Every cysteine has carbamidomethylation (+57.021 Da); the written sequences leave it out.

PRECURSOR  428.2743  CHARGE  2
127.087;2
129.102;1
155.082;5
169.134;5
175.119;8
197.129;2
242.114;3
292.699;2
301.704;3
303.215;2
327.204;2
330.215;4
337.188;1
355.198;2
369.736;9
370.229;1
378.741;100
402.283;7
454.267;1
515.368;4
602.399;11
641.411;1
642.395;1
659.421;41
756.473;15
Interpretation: VPGSIVKR
Match confidence: confident, 99%
Also possible: none
Mods: none; Molecular formula: C38H70N12O10; Error: +0.3 ppm; Explained intensity: 98%; Neutral mass: 854.534 Da
Peak annotations:
| m/z | ion |
|---|---|
| 127.087 | internal PG-CO |
| 155.082 | internal PG |
| 169.134 | a2+ |
| 175.119 | y1+ |
| 197.129 | b2+ |
| 242.114 | internal PGS |
| 292.699 | y5-H2O++ |
| 301.704 | y5++ |
| 303.215 | y2+ |
| 330.215 | y6++ |
| 355.198 | internal PGSI |
| 369.736 | y7-H2O++ |
| 370.229 | y7-NH3++ |
| 378.741 | y7++ |
| 402.283 | y3+ |
| 454.267 | b5+ |
| 515.368 | y4+ |
| 602.399 | y5+ |
| 641.411 | y6-H2O+ |
| 642.395 | y6-NH3+ |
| 659.421 | y6+ |
| 756.473 | y7+ |

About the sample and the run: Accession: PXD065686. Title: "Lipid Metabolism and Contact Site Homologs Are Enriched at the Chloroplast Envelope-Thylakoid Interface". Source organism: Lathyrus oleraceus. Recorded for this sample: material: chloroplast membrane fraction; extract: sucrose gradient membrane fraction, in-gel tryptic digest. Proteolytic enzyme: trypsin. Which instrument? Orbitrap Eclipse.